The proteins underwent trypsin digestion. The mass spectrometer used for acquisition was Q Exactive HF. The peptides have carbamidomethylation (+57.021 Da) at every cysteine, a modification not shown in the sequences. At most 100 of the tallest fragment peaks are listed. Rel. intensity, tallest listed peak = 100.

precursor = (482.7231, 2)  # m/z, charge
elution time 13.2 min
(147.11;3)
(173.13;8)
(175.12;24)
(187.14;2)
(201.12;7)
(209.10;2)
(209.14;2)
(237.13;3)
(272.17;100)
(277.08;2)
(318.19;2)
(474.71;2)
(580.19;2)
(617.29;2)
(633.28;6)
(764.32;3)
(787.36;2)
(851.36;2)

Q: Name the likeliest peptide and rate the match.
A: {"LSM(ox)Q(deam)TDPR": "95%"}

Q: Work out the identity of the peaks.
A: [(175.12, "y1"), (272.17, "y2"), (617.29, "y5"), (764.32, "y6"), (851.36, "y7"), (201.12, "b2"), (787.36, "y7-CH4SO"), (173.13, "a2"), (277.08, "int(M(ox)Q(deam))")]

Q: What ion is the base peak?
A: At m/z 272.17: y2, corresponding to the last 2 residues (PR), charge 1+.

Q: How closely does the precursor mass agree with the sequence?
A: A theoretical m/z of 482.7238 puts the error at -1.6 ppm.